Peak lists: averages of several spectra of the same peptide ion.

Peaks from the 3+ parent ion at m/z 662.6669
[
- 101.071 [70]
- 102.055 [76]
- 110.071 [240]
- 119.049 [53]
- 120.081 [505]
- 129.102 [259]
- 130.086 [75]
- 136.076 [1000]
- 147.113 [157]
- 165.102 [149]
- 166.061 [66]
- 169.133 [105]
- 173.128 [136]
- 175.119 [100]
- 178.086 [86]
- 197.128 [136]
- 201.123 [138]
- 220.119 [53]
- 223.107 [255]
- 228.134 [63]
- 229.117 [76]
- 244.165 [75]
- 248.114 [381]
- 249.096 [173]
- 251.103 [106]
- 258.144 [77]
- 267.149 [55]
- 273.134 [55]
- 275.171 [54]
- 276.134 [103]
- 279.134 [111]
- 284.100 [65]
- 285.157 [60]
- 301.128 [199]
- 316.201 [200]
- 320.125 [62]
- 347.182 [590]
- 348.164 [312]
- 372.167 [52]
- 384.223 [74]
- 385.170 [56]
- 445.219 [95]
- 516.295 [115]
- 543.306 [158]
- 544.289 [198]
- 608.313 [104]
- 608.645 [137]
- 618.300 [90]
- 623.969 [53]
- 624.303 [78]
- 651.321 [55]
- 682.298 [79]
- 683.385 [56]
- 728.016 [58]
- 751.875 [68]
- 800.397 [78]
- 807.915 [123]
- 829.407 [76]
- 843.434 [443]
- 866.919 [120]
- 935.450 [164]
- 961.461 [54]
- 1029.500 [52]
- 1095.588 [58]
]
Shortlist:
1) YHALSRPLEC[Carbamidomethyl]EAEAIAR - 0.60
Labelled peaks: imm(E) = 102.055; imm(H) = 110.071; imm(Y) = 136.076; y1 = 175.119; a2 = 273.134; b2 = 301.128; b3 = 372.167; y16^3+ = 608.313; y16^3+ isotope = 608.645; y14^2+ = 807.915; y15^2+ = 843.434

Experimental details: This one is from Escherichia coli. Ion dissociation was performed by HCD.